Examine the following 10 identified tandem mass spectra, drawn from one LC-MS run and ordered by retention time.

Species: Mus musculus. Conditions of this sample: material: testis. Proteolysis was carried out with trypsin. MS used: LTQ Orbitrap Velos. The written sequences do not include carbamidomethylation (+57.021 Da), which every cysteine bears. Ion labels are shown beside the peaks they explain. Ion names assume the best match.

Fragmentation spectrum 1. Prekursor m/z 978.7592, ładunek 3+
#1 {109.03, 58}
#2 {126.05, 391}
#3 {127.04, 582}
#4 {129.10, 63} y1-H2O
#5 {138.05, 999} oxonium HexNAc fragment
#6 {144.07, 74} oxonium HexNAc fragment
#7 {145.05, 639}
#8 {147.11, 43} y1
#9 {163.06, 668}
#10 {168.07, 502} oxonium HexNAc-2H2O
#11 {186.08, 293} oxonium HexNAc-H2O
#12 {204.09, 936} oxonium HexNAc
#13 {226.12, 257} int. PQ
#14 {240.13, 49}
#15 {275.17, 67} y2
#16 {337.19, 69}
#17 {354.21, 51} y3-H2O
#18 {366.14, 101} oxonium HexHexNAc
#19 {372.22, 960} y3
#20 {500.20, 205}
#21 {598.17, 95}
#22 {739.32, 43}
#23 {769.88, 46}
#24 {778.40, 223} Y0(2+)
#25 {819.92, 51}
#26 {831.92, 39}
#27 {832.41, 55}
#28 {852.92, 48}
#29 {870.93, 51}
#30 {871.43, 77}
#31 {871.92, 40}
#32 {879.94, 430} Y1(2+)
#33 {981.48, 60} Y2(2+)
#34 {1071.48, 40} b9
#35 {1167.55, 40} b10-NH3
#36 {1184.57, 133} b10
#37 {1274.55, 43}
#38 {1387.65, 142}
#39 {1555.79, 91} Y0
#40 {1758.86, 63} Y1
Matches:
#1 KPLN(HexNAc2Hex6)NTENCIPQK (confidence 90%)

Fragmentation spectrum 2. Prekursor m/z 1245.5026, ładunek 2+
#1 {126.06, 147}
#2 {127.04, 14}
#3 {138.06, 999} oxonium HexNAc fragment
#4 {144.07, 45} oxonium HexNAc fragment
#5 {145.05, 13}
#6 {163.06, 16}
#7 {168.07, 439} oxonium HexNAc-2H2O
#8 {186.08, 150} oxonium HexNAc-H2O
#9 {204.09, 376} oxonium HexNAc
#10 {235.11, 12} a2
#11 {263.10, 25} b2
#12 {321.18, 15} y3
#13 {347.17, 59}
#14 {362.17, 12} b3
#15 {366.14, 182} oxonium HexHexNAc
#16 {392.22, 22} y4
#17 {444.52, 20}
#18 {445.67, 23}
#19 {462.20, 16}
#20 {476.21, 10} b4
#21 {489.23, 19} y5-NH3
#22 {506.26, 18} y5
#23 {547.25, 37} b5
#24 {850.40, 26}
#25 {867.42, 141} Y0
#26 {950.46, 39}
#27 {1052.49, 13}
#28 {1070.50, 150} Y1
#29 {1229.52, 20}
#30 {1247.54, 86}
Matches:
#1 DFVN(HexNAc4Hex5)ASSK (confidence 90%)

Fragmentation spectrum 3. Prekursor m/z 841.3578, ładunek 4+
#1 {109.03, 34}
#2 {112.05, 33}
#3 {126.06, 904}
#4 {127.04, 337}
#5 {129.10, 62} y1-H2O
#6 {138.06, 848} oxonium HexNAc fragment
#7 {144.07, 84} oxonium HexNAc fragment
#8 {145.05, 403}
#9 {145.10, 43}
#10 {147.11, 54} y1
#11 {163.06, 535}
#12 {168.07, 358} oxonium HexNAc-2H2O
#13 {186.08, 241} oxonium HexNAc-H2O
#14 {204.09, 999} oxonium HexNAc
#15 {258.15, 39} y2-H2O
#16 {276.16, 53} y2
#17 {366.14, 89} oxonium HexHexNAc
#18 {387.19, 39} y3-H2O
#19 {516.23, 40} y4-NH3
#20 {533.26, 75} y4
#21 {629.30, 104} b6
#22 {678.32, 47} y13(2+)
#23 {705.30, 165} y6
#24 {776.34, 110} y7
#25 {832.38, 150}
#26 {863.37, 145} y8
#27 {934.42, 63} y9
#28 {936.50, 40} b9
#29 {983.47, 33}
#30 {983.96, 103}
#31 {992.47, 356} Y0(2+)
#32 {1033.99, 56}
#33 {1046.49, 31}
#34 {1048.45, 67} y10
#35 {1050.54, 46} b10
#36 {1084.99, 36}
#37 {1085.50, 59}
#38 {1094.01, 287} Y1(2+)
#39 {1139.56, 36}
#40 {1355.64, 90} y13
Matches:
#1 NGTRAEPPLNASAGDQEEK and an N-glycan of composition HexNAc2Hex6 (+1378.476 Da), position not fixed by the fragments (confidence 90%)

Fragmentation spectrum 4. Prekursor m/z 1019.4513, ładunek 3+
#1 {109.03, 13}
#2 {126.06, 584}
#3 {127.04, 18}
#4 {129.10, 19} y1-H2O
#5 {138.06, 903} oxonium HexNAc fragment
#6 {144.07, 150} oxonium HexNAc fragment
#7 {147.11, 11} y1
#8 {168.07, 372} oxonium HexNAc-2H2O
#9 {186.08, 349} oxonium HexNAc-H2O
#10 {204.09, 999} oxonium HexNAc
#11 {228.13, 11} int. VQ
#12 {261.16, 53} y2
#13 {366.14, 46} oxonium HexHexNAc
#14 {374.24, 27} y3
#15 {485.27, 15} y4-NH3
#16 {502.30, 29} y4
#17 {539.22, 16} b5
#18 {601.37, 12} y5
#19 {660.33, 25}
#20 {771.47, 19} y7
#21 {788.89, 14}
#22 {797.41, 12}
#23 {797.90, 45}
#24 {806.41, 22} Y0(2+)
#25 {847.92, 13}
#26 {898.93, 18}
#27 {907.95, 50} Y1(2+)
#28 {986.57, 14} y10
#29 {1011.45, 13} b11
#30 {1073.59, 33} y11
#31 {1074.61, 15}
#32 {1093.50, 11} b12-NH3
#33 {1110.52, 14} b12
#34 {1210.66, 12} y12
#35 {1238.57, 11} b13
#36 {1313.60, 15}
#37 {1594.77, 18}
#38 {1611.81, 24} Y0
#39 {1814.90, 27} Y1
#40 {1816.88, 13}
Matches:
#1 EASNHSSGAGLVQINK plus an N-glycan near 1445 Da; its composition is open (confidence 90%)

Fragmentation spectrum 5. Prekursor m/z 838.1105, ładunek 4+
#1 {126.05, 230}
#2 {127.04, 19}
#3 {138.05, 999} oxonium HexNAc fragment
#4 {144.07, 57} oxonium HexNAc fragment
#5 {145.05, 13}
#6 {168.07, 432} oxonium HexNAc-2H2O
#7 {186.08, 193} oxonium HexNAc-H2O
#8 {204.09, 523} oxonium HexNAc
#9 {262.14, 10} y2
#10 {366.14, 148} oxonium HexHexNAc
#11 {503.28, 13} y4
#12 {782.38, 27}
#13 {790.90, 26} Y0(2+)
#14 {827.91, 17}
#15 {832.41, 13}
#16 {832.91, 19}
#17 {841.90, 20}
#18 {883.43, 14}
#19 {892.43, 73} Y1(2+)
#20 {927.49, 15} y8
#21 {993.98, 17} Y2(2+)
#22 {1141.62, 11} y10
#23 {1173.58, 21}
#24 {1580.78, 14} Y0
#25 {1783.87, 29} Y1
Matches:
#1 MGNHTLSSHLQIDK with an N-glycan of about 1769 Da, composition not settled (confidence 90%)

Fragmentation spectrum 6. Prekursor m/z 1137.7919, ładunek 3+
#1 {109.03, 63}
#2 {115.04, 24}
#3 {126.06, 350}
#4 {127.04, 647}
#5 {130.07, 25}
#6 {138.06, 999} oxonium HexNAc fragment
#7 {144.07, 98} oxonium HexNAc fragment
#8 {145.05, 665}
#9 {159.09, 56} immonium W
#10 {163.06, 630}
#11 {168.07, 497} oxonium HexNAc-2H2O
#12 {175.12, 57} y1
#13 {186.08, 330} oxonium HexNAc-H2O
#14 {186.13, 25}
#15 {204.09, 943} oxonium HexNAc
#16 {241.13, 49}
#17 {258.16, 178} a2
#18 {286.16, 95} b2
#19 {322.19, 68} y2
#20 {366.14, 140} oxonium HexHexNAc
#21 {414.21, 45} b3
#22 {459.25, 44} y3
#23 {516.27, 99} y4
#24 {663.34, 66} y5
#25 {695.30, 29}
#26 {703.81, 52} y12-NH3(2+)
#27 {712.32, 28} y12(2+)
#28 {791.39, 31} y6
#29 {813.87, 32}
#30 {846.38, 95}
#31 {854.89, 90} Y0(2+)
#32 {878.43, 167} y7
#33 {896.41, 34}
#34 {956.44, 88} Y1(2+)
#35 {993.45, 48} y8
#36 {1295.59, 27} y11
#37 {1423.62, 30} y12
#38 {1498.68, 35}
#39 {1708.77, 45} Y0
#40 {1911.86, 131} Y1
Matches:
#1 WVQSTN(HexNAc2Hex8)DSQFGHFR (confidence 90%)

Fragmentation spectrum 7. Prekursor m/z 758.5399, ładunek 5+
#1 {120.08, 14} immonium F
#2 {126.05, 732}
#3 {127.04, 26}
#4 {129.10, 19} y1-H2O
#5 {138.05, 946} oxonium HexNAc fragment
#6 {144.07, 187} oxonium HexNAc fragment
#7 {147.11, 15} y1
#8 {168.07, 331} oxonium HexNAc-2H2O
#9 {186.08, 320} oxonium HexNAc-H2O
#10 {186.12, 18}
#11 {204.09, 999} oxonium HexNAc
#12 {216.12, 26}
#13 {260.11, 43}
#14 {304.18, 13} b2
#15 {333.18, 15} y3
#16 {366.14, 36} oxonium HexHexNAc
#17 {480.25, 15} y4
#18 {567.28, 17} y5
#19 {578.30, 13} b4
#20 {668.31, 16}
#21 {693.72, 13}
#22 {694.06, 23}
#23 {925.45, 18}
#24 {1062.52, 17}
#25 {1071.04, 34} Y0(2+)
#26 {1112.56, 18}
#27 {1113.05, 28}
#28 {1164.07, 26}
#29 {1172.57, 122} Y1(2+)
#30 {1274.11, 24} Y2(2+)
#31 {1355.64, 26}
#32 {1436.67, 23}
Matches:
#1 FRHHFYTNISGLTSFGEK, glycosylated (about 1648 Da of glycan, composition uncertain) (confidence 90%)

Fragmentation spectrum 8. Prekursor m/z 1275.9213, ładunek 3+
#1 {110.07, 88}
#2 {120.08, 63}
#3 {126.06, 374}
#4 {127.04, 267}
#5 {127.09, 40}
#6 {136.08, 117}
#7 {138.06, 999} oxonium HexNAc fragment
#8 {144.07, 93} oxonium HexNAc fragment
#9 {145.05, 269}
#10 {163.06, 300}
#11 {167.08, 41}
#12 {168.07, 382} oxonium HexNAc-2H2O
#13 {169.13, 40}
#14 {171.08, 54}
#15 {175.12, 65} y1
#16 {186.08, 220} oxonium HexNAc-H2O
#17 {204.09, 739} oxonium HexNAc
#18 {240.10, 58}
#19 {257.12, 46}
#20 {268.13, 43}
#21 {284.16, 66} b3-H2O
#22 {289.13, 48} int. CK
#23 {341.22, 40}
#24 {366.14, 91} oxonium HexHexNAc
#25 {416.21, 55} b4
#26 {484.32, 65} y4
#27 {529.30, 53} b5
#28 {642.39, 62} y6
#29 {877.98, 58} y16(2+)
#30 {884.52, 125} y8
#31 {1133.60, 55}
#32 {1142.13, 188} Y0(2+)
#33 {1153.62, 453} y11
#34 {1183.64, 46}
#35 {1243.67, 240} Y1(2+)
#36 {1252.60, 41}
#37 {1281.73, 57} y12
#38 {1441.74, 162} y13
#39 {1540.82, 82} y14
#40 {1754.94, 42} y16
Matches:
#1 ISTN(HexNAc2Hex7)ITLVCKPGDLESAPVLR as its M+2 isotope (confidence 90%)

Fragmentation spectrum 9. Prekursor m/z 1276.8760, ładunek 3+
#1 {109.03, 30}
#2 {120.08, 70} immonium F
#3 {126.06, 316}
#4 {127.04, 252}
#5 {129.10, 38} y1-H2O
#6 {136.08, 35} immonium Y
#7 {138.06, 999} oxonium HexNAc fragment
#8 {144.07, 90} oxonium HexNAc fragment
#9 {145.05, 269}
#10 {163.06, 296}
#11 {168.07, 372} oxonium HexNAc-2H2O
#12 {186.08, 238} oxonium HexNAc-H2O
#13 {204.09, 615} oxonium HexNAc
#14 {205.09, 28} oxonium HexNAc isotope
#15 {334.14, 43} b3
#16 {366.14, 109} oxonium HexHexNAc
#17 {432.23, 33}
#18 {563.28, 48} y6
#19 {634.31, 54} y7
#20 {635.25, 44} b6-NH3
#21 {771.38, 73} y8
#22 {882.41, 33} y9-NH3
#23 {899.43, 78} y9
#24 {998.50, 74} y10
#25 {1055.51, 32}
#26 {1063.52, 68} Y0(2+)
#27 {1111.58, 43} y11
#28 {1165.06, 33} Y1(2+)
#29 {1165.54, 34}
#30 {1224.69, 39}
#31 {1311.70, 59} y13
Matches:
#1 FGEFGN(HexNAc2Hex8)YSLLVQHASSGANK (confidence 90%)

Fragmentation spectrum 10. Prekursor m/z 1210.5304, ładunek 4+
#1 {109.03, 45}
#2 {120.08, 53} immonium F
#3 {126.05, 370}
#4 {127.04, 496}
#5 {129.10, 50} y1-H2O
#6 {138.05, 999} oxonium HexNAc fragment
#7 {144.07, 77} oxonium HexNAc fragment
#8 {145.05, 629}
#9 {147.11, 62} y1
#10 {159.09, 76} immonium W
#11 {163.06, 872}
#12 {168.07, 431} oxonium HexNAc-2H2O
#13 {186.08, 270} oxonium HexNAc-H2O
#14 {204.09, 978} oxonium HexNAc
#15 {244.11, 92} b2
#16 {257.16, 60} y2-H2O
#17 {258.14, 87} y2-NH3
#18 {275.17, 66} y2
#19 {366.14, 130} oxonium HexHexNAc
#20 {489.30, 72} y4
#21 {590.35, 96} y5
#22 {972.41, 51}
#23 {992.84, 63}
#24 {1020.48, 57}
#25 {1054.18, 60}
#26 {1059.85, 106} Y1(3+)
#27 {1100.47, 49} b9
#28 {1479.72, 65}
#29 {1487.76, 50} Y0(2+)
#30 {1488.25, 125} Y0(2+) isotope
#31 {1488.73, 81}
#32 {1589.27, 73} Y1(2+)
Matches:
#1 WGLSDEHFQPRPEAVQFFN(HexNAc2Hex9)VTTLQK (confidence 90%)